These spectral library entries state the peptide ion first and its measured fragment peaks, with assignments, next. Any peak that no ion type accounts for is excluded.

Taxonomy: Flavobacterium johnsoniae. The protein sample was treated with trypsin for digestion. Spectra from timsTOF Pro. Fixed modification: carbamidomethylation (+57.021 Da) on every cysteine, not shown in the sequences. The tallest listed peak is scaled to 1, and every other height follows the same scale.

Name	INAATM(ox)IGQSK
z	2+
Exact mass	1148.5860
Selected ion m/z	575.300
Ion m/z,relative abundance,Ion
780.3940,1.000,y7+
922.4710,0.942,y9+
851.4320,0.801,y8+
1036.5050,0.442,y10+
419.2240,0.363,y4+
532.3110,0.265,y5+
679.3440,0.248,y6+
858.4660,0.231,y9-CH4SO+
299.1730,0.180,b3+
453.2400,0.121,b5-H2O+
787.4280,0.109,y8-CH4SO+
510.2480,0.090,y10-NH3++
228.1350,0.084,b2+
518.7640,0.071,y10++
833.4110,0.069,y8-H2O+
566.7860,0.058,prec-NH3++
433.2150,0.057,internal-ATM(ox)I
370.2120,0.054,b4+
1018.5120,0.052,y10-H2O+
362.1750,0.042,internal-TM(ox)I
452.7310,0.039,y9-H2O++
417.2110,0.038,y8-H2O++
618.2960,0.037,b6+
Certainty: confident, 99%

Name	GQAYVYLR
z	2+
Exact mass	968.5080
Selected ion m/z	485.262
Ion m/z,relative abundance,Ion
784.4420,1.000,y6+
713.3970,0.499,y5+
451.2690,0.416,y3+
550.3430,0.334,y4+
434.2380,0.125,y3-NH3+
767.4220,0.050,y6-NH3+
519.2530,0.039,b5+
Certainty: confident, 99%

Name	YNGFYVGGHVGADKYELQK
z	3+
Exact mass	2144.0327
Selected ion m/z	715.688
Ion m/z,relative abundance,Ion
1867.9380,1.000,y17+
1663.8490,0.762,y15+
1500.7860,0.621,y14+
1401.7180,0.445,y13+
1810.9150,0.335,y16+
991.4950,0.236,y18++
1344.6930,0.170,y12+
335.1340,0.121,b3+
1051.5389,0.117,y9+
628.2410,0.066,b5-NH3+
454.2110,0.065,a4+
278.1130,0.046,b2+
482.2050,0.045,b4+
261.0880,0.042,b2-NH3+
465.1790,0.042,b4-NH3+
388.2520,0.038,y3+
680.3580,0.036,y5+
1964.9420,0.035,y18-NH3+
1645.8130,0.034,y15-H2O+
808.4620,0.026,y6+
923.4800,0.025,y7+
727.3070,0.024,b6-NH3+
250.1160,0.020,a2+
368.1620,0.020,internal-GFY
539.2420,0.019,b10-NH3++
1033.5330,0.019,y9-H2O+
517.2910,0.014,y4+
1793.9189,0.013,y16-NH3+
Certainty: confident, 99%